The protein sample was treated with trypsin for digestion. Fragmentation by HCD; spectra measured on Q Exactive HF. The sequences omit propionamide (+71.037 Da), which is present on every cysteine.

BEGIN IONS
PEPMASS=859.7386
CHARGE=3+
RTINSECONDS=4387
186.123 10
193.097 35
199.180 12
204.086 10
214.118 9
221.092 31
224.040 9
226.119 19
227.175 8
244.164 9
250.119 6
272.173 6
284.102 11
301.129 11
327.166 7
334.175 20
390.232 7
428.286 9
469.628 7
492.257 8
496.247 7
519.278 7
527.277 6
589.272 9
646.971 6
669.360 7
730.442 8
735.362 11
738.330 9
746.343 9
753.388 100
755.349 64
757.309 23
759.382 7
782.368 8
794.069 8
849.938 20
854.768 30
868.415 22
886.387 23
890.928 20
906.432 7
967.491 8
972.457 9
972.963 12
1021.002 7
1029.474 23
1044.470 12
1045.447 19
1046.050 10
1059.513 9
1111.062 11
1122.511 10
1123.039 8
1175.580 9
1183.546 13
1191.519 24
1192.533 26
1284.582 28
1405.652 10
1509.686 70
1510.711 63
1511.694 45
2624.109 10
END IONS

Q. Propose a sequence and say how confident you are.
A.
1. GYIWNYGTLPQTWEDPHEKDK	almost certain

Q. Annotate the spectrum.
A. 193.10 [a2], 221.09 [b2], 226.12 [PQ internal], 301.13 [WN internal], 327.17 [PQT internal], 334.18 [b3], 390.23 [y3], 492.26 [PHEK internal], 519.28 [y4], 746.34 [y12-H2O^2+], 753.39 [y6], 755.35 [y12^2+], 757.31 [PQTWED internal], 868.42 [y7], 890.93 [y15^2+], 972.46 [y16^2+], 972.96 [y16^2+ 13C], 1029.47 [y17^2+], 1122.51 [y18^2+], 1183.55 [y9], 1284.58 [y10], 1509.69 [y12]

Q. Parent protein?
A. Inorganic pyrophosphatase 2, mitochondrial (PPA2, Q9H2U2), residues 137 to 157.

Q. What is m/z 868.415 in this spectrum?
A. It is y7 at m/z 868.415: the last 7 residues (DPHEKDK), charge 1+.

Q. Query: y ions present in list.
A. y3, y4, y6, y7, y9, y10, y12, y15, y16, y17 and y18.